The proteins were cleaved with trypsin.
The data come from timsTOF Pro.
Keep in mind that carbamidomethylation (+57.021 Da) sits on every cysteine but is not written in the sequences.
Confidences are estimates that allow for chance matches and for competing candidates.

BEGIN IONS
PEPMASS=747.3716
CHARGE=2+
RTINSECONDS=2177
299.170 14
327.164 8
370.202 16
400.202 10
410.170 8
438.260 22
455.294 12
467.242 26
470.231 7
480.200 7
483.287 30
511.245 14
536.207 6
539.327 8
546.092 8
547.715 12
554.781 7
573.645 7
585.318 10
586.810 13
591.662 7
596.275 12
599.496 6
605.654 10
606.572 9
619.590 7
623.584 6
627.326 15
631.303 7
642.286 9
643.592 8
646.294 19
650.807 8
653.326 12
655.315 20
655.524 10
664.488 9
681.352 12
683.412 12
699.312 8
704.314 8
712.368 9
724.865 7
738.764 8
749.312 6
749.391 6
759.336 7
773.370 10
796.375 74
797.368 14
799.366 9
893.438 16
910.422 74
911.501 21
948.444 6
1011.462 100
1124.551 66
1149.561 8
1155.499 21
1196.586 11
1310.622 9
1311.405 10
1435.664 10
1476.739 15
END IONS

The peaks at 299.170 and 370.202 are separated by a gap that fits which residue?
Subtraction gives 71.032, which matches the residue mass of alanine (A) (71.037).

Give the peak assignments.
299.170	b3
370.202	b4
455.294	a5
483.287	b5
511.245	y4
655.315	y12^2
681.352	b7-17
796.375	y7
910.422	y8
1011.462	y9
1124.551	y10

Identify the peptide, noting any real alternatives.
ALNALTNPSTNSYK [99%]

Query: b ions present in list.
b3, b4 and b5.

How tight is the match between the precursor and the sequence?
Since the calculated m/z is 747.3834, the error works out to -15.7 ppm.

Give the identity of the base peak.
The signal at m/z 1011.462 corresponds to y9, namely the last 9 residues (TNPSTNSYK), charge 1+.